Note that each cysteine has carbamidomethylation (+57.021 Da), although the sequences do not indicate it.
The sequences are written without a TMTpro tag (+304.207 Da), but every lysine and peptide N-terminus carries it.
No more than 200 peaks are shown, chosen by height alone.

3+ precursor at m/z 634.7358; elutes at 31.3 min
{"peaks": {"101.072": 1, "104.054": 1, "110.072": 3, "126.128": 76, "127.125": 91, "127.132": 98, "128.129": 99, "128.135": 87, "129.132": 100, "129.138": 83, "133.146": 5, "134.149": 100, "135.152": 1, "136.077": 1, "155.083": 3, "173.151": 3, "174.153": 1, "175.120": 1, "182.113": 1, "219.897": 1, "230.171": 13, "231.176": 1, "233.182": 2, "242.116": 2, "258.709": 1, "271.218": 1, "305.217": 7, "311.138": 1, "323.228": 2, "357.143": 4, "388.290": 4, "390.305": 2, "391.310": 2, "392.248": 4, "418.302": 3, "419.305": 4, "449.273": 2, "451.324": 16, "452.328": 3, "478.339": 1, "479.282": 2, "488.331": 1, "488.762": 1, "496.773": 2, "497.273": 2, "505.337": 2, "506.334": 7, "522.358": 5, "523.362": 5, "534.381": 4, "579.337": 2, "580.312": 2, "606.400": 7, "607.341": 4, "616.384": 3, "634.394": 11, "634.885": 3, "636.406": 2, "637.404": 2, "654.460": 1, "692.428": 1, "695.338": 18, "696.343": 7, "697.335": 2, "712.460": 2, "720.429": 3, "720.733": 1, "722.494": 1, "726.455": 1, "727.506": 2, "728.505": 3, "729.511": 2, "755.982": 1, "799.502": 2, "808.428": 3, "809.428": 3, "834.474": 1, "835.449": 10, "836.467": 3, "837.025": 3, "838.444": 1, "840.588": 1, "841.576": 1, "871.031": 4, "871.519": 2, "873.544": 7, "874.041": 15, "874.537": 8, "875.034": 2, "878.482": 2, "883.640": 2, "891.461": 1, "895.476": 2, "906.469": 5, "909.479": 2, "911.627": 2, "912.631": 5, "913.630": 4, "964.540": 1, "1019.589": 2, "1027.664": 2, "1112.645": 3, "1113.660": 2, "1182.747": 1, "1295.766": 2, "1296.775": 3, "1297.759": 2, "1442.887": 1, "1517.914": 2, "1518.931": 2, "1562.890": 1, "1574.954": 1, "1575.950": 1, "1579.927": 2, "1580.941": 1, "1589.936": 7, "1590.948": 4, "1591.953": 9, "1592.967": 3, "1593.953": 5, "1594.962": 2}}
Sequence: SSQLDALKK
ID confidence: very high, 99%
Monoisotopic mass: 1901.1767 Da | Precursor error: +4.6 ppm | Intensity explained: 74% | Bonds covered: 8 of 8 | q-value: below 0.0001 | From protein: Endoplasmic reticulum metallopeptidase 1 (Ermp1, Q3UVK0) | Protein positions: 870-878 | Precursor neutral mass: 1901.186 Da | Order not shown by the fragments: none
Matched peaks:
- immonium Q, 101.07
- reporter ion, 126.13
- reporter ion, 127.13
- reporter ion, 127.13
- reporter ion, 128.13
- reporter ion, 128.14
- reporter ion, 129.13
- reporter ion, 129.14
- reporter ion, 133.15
- reporter ion, 134.15
- reporter ion, 135.15
- tag ion, 305.22
- b1, 392.25
- y1, 451.32
- y1+i, 452.33
- b2, 479.28
- y4(2+), 534.38
- a3, 579.34
- b3, 607.34
- a4, 692.43
- y7(2+), 712.46
- b4, 720.43
- b8(2+), 726.46
- y8(2+), 755.98
- b5, 835.45
- y2, 883.64
- b6, 906.47
- b7, 1019.59
Likely co-fragmented peptide: SGMDLTPGSDNAK/3 at m/z 634.34, with b2 449.27, y2 522.36, b3 580.31, y3 636.41, b4 695.34, b5 808.43, b6 909.48

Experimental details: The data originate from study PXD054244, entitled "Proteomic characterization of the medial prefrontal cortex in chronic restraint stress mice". Sample from Mus musculus. Sample details: material: medial prefrontal cortex. Proteins were digested with trypsin. Source instrument: Orbitrap Fusion Lumos.